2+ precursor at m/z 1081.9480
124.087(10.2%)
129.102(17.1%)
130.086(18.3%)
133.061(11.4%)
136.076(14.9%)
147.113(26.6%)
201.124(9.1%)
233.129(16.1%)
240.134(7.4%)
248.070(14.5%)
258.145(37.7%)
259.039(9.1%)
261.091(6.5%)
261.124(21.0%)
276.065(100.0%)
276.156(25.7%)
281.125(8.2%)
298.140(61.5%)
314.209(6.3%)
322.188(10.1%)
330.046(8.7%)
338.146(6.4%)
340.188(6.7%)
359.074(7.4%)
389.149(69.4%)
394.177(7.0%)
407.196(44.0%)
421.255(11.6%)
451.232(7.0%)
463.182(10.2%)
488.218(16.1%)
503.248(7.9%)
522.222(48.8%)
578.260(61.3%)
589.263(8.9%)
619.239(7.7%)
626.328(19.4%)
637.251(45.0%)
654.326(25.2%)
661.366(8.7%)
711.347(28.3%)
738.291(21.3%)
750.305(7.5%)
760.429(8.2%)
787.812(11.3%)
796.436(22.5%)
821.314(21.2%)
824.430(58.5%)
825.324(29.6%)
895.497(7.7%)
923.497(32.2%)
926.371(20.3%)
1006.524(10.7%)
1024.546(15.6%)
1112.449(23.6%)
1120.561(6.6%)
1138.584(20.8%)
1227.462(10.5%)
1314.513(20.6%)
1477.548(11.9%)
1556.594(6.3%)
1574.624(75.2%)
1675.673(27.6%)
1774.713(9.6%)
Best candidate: DC[+57.0215]IVTPYSDWTSC[+57.0215]PSSC[+57.0215]K (0.99)
Modifications: carbamidomethylation on C2, carbamidomethylation on C13 and carbamidomethylation on C17
Molecular formula: C90H135N23O33S3
Error: +2.8 ppm
Intensity explained: 48%
Backbone bonds with an ion: 12 of 17
Source protein: Thrombospondin type-1 domain-containing protein 7A (THSD7A, Q9UPZ6)
Species: Homo sapiens
Precursor neutral mass: 2161.881 Da
Annotation: y1 (147.113) | y3 (394.177) | y5 (578.260) | y6 (738.291) | y7 (825.324) | y8 (926.371) | y9 (1112.449) | y11 (1314.513) | y13 (1574.624) | y13^2+ (787.812) | y14 (1675.673) | b2 (276.065) | b3 (389.149) | b4 (488.218) | b5 (589.263) | y1-18 (129.102) | y1-17 (130.086) | a2 (248.070) | int. VT (201.124) | int. PY-28 (233.129) | int. PY (261.124) | int. IVT (314.209) | int. PYSD (463.182) | int. PYSDWT (750.305) | imm(Y) (136.076)

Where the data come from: The sample comes from Homo sapiens. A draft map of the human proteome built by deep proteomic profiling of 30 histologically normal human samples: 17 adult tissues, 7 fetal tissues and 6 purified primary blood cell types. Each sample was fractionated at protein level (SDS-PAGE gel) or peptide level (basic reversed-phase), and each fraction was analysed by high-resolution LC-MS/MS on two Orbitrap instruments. Recorded for this sample: clinical group: histologically normal; time: adult; material: retina; extract: basic reversed-phase peptide fractionation; method: basic reversed-phase fractionation, LTQ Orbitrap Elite; fraction: 10. The sample was digested using trypsin. Spectra were acquired by HCD fragmentation.